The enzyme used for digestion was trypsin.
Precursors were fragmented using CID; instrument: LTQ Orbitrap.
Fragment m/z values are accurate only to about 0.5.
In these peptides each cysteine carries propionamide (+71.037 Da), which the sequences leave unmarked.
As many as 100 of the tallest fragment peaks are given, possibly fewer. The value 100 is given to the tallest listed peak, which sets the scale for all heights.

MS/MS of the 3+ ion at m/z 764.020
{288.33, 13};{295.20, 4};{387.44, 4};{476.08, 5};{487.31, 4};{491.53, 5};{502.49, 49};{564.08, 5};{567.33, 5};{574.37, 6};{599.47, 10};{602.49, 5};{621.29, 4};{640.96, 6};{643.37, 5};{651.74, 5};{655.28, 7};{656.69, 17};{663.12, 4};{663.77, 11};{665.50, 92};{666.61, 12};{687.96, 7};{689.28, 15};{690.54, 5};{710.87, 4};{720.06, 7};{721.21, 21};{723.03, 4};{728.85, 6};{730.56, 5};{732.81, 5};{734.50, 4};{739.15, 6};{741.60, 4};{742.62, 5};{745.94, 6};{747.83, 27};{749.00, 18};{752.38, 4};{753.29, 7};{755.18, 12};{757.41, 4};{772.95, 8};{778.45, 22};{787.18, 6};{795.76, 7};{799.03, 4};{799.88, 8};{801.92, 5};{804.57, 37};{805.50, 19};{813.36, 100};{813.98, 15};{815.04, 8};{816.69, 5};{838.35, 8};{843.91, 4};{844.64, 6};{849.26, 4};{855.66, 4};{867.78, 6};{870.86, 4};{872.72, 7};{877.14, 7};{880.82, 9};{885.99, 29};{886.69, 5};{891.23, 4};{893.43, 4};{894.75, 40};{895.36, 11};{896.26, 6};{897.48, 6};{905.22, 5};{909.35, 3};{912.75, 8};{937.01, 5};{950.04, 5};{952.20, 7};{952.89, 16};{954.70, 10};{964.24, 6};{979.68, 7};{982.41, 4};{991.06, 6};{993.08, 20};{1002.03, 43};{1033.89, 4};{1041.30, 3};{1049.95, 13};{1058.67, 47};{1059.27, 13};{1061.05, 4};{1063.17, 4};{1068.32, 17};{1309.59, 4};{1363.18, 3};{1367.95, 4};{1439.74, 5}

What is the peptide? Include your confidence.
TRMWNYESEEDALYDVLR
Confidence: 99%

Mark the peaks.
288.33 -> y2, 387.44 -> y3, 502.49 -> y4, 665.50 -> y5, 778.45 -> y6, 720.06 -> y12^2, 689.28 -> b5, 1068.32 -> b8, 599.47 -> b9^2, 663.77 -> b10^2, 721.21 -> b11^2, 813.36 -> b13^2, 894.75 -> b14^2, 952.89 -> b15^2, 1002.03 -> b16^2, 1058.67 -> b17^2, 747.83 -> b12-18^2, 804.57 -> b13-18^2, 885.99 -> b14-18^2, 993.08 -> b16-18^2, 1049.95 -> b17-18^2 or b17-17^2, 666.61 -> y5 isotope

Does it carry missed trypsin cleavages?
1 skipped, after R2.

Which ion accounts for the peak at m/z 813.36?
Identity of m/z 813.36: b13^2 - the first 13 residues (TRMWNYESEEDAL), charge 2+.

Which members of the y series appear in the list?
y2, y3, y4, y5, y6 and y12.